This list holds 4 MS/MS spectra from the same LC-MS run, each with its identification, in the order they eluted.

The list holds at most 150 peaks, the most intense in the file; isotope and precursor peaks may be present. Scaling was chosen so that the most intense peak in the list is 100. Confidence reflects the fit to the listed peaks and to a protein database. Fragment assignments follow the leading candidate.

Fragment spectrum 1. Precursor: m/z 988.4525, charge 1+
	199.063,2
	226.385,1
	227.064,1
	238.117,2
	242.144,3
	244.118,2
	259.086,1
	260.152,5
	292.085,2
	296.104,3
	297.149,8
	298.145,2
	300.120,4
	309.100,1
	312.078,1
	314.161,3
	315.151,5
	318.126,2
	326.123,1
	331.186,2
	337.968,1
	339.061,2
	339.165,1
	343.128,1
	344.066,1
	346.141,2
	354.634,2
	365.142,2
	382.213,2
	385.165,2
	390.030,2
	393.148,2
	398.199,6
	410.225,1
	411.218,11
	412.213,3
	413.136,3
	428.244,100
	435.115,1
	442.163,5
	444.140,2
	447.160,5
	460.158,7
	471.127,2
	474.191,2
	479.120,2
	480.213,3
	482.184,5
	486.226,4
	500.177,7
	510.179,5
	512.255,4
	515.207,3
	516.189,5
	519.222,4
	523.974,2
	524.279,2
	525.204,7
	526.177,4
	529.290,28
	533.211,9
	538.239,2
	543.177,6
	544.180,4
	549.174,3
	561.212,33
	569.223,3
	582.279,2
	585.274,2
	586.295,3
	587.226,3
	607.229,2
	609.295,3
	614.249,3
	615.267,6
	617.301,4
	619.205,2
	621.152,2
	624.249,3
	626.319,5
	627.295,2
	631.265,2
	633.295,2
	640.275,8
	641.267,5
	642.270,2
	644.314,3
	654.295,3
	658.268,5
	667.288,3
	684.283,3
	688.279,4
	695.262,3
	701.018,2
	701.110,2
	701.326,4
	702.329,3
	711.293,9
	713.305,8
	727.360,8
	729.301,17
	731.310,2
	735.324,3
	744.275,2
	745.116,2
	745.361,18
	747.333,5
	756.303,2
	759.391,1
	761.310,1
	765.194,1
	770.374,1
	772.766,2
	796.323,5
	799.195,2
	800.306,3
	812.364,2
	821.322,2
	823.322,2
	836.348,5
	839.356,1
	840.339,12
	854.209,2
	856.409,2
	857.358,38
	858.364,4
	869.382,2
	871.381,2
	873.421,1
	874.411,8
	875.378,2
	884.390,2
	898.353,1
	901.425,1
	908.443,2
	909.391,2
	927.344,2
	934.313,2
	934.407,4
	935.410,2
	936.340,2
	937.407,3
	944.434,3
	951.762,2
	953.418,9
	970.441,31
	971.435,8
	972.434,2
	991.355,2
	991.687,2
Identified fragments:
y2-H2O: 242.144
y2: 260.152
internal-PAQ: 297.149
internal-TDT-H2O: 300.120
internal-TDT: 318.126
y3: 331.186
internal-DTPA: 385.165
internal-TPAQ: 398.199
y4-NH3: 411.218
y4: 428.244
b4-H2O: 442.163
internal-ETDT: 447.160
b4: 460.158
y5-NH3: 512.255
y5: 529.290
a5: 533.211
b5-H2O: 543.177
b5-H2O iso1: 544.180
b5: 561.212
y6-H2O: 626.319
y6-NH3: 627.295
b6-H2O: 640.275
y6: 644.314
b6: 658.268
b7-H2O: 711.293
y7-H2O: 727.360
b7: 729.301
y7: 745.361
b8-H2O: 839.356
b8-NH3: 840.339
y8-H2O: 856.409
b8: 857.358
b8 iso1: 858.364
y8: 874.411
prec-H2O: 970.441
prec-H2O iso1: 971.435
prec-H2O iso2: 972.434
First choice: NETDTPAQL 99%
Precursor error: -5.7 ppm

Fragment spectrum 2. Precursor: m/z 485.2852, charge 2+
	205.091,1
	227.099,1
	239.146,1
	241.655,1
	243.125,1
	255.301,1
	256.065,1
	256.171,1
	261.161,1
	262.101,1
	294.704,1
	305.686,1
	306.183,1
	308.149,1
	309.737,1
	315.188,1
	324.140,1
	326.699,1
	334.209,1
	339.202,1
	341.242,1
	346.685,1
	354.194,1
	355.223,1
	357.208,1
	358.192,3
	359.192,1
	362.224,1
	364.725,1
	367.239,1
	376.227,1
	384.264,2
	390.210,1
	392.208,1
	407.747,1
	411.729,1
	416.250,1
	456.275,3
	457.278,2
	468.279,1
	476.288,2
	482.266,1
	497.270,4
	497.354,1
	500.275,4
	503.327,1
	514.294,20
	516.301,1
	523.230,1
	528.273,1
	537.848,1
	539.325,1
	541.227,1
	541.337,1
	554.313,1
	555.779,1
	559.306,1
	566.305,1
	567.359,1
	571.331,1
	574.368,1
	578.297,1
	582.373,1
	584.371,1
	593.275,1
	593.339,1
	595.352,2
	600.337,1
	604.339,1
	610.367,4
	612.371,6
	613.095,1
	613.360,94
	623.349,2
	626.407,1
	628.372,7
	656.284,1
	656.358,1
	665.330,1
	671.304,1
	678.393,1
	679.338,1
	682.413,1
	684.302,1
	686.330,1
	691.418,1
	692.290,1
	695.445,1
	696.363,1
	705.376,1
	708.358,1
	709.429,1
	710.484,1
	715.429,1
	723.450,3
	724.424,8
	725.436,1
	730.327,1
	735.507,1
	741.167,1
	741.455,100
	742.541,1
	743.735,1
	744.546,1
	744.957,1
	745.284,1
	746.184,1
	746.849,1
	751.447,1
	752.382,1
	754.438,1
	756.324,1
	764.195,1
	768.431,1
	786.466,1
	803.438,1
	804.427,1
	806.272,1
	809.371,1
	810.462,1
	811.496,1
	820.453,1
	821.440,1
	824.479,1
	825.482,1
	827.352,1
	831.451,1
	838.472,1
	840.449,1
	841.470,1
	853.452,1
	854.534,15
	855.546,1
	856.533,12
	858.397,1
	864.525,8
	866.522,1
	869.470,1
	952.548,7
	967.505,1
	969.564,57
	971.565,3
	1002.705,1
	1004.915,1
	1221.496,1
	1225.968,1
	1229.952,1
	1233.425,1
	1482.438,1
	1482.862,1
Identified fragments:
internal-PE: 227.099
internal-VR: 256.171
b3-H2O: 339.202
b3: 357.208
y3: 358.192
y3 iso1: 359.192
y6-H2O 2+: 362.224
internal-KVR: 384.264
b4: 456.275
internal-VRPE: 482.266
y4-NH3: 497.270
internal-LKVR: 497.354
y4: 514.294
a5: 584.371
b5-NH3: 595.352
b5: 612.371
y5: 613.360
b6-H2O: 691.418
b6: 709.429
y6-H2O: 723.450
y6-NH3: 724.424
y6-NH3 iso1: 725.436
y6: 741.455
a7: 810.462
b7-H2O: 820.453
b7-NH3: 821.440
b7: 838.472
y7: 854.534
y7 iso1: 855.546
prec: 969.564
First choice: DLKVRPEL 99%
Precursor error: -9.9 ppm
Source protein: BLOC-2 complex member HPS5 (HPS5, Q9UPZ3)
Location: 565-572

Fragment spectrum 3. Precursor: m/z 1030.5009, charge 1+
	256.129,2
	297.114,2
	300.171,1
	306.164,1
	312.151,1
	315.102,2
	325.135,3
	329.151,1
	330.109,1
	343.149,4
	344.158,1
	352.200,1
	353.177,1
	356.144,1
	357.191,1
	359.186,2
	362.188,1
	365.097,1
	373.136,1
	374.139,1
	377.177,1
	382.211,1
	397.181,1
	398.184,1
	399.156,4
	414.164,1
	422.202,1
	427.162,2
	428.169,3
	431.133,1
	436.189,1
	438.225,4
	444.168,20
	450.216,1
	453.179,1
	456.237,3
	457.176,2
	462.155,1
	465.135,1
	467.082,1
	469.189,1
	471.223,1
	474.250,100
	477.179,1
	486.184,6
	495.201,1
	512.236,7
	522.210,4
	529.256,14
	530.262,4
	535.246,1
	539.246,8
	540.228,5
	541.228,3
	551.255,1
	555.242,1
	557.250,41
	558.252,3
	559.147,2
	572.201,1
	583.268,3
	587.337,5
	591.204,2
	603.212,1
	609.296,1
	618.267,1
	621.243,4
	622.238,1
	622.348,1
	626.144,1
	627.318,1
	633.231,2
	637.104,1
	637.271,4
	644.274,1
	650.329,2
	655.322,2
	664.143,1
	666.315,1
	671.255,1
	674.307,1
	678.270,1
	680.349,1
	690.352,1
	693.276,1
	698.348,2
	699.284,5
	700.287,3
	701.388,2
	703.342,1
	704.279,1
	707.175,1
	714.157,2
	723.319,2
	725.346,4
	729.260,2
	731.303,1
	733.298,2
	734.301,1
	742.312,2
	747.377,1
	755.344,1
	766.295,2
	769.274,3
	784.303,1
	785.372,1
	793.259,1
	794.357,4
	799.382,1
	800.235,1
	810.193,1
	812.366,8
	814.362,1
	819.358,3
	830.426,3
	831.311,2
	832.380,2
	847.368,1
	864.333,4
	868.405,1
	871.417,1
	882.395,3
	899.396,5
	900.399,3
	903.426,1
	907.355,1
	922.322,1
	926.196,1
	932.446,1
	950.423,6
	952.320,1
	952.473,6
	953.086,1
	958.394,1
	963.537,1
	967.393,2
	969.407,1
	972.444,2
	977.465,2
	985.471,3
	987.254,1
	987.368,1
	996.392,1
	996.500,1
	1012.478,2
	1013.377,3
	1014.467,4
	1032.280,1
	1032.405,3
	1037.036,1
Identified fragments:
internal-PAS: 256.129
y3: 306.164
y4-H2O: 359.186
internal-EEN: 373.136
b4: 444.168
y5-H2O: 456.237
y5: 474.250
a5: 529.256
a5 iso1: 530.262
b5-H2O: 539.246
b5-NH3: 540.228
b5-NH3 iso1: 541.228
b5: 557.250
b5 iso1: 558.252
y6: 587.337
b6-NH3: 637.271
y7: 701.388
b7: 725.346
b8-H2O: 794.357
b8: 812.366
y8: 830.426
a9: 871.417
b9-NH3: 882.395
b9: 899.396
b9 iso1: 900.399
prec-H2O: 1012.478
First choice: AEENIPASSL 99%
Precursor error: -4.1 ppm
Source protein: Integrator complex subunit 6 (INTS6, Q9UL03)
Location: 784-793

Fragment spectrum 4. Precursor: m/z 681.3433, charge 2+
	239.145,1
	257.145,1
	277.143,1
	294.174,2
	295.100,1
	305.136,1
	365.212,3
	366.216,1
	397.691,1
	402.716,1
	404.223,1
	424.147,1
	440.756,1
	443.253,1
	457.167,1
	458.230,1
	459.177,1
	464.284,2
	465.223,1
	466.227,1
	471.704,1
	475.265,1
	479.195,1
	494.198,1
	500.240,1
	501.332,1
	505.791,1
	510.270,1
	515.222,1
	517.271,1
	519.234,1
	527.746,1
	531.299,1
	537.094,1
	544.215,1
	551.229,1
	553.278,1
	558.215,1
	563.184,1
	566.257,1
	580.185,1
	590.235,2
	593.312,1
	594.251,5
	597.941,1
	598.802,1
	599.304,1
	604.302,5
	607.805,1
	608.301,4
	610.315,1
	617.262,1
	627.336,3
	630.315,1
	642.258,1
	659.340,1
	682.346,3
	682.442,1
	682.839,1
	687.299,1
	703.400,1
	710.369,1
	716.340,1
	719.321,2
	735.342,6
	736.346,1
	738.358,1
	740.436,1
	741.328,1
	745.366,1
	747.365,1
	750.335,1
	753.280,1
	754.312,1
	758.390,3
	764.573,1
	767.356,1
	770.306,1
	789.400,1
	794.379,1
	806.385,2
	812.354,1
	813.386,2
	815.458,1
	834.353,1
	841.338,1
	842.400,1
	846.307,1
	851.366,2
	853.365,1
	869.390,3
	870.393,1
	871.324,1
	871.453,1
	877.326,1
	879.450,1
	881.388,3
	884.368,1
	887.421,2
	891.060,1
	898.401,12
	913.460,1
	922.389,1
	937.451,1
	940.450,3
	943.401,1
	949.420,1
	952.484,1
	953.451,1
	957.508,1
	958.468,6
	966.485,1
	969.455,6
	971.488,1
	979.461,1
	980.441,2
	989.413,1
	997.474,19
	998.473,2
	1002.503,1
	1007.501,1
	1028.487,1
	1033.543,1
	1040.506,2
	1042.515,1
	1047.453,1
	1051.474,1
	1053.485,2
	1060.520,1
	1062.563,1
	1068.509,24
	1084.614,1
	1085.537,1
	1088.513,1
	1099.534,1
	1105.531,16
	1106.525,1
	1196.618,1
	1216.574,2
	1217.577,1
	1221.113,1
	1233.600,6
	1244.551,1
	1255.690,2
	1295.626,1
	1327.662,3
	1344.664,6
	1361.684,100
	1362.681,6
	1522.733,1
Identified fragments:
b2-H2O: 239.145
y2: 294.174
y3: 365.212
y3 iso1: 366.216
b3: 404.223
internal-EMY: 424.147
b4-NH3: 458.230
y4: 464.284
b4: 475.265
internal-FAEM: 479.195
y9 2+: 553.278
b10 2+: 598.802
b5: 604.302
y10-H2O 2+: 608.301
y5-NH3: 610.315
y5: 627.336
b6: 735.342
b6 iso1: 736.346
y6: 758.390
b7-NH3: 881.388
y7: 887.421
b7: 898.401
y8-H2O: 940.450
y8: 958.468
b8-H2O: 979.461
b8-NH3: 980.441
b8: 997.474
b8 iso1: 998.473
a9: 1040.506
b9-NH3: 1051.474
b9: 1068.509
y9-NH3: 1088.513
y9: 1105.531
y9 iso1: 1106.525
b10: 1196.618
y10-NH3: 1216.574
y10-NH3 iso1: 1217.577
y10: 1233.600
prec: 1361.684
prec iso1: 1362.681
First choice: KQFAEMYVAKF 99%
Precursor error: -9.5 ppm
Source protein: Elongation factor 2 (EEF2, P13639)
Location: 226-236

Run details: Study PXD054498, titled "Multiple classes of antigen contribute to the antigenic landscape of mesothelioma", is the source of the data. Species sampled: Homo sapiens. Sample details: material: pleural effusion cells; clinical group: epithelioid malignant pleural mesothelioma; extract: HLA class I peptides (W6/32 immunoprecipitation). The peptides were not produced by a protease digestion step. Instrument used: Bruker Daltonics timsTOF series.